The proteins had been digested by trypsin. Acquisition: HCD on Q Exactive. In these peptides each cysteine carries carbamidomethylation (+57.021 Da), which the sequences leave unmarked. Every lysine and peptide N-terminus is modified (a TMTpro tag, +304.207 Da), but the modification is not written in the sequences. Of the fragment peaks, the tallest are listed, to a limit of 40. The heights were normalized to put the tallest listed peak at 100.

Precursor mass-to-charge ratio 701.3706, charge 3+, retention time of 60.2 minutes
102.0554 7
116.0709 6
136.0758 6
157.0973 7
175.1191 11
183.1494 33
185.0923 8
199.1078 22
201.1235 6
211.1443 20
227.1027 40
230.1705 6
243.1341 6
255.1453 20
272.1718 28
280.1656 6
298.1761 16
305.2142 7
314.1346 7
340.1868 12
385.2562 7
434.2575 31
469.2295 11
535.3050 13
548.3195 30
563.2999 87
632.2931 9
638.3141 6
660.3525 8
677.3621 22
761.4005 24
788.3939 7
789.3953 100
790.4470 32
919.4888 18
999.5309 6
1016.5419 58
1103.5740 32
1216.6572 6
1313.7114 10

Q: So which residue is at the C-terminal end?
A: Arginine (R)

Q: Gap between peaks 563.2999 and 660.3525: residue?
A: The match is proline (P): gap 97.0526, residue mass 97.0528.

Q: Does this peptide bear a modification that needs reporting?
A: No, there is none to report.

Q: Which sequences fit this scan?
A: EEPEPLSPELEYIPR
How sure: almost certain, 99%

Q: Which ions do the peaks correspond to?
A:
ion	m/z
imm(E)	102.0554
imm(Y)	136.0758
SP-CO internal	157.0973
y_1	175.1191
PL-CO internal	183.1494
SP internal	185.0923
EP-CO internal	199.1078
LS internal	201.1235
PL internal	211.1443
EP internal	227.1027
EL internal	243.1341
y_2-NH3	255.1453
y_2	272.1718
PLS-H2O internal	280.1656
PLS internal	298.1761
tag ion	305.2142
SPE internal	314.1346
EPL internal	340.1868
y_3	385.2562
b_1	434.2575
PELE internal	469.2295
a_2	535.3050
y_4	548.3195
b_2	563.2999
PELEY internal	632.2931
b_3	660.3525
y_5	677.3621
y_13-H2O++	761.4005
b_4	789.3953
y_6	790.4470
y_7	919.4888
b_6	999.5309
y_8	1016.5419
y_9	1103.5740
y_10	1216.6572
y_11	1313.7114

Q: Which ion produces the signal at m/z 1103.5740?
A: m/z 1103.5740 is due to y_9, that is, the last 9 residues (SPELEYIPR), charge 1+.

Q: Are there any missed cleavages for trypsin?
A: Missed cleavages: none.